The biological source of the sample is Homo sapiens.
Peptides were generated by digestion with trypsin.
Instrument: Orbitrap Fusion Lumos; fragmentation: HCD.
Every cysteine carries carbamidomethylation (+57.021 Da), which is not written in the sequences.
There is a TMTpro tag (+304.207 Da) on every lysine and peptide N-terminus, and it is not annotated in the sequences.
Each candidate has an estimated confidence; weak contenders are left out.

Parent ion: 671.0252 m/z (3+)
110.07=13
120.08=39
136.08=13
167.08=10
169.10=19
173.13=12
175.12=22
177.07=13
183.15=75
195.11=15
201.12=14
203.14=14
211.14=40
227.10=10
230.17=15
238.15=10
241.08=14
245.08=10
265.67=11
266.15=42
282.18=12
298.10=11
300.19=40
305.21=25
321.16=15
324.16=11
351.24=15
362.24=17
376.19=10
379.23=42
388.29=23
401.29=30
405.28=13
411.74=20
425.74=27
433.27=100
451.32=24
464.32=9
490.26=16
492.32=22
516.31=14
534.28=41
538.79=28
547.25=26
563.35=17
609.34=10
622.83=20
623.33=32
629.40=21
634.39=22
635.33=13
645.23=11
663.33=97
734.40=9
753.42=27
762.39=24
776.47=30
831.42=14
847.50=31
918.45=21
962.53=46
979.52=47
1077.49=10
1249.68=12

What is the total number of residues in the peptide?
Length: 15 residues.

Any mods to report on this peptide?
Modifications to report: none.

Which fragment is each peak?
  175.12 y1
  401.29 y3
  516.31 y4
  629.40 y5
  776.47 y6
  847.50 y7
  962.53 y8
  1249.68 y11
  534.28 b2
  663.33 b3
  762.39 b4
  831.42 b5-H2O
  918.45 b6-H2O
  635.33 a3
  734.40 a4
  376.19 int FLD
  120.08 imm. F
  305.21 intact tag

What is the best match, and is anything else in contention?
NDEVSSLDAFLDLIR
Confidence in the match: 0.99

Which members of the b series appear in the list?
b2, b3 and b4.

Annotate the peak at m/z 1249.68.
mz=1249.68; ion=y11; description=the last 11 residues (SSLDAFLDLIR), charge 1+

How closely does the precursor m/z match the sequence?
Theoretical m/z = 671.0271, thus error = -2.8 ppm.

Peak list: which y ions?
y1, y3, y4, y5, y6, y7, y8 and y11.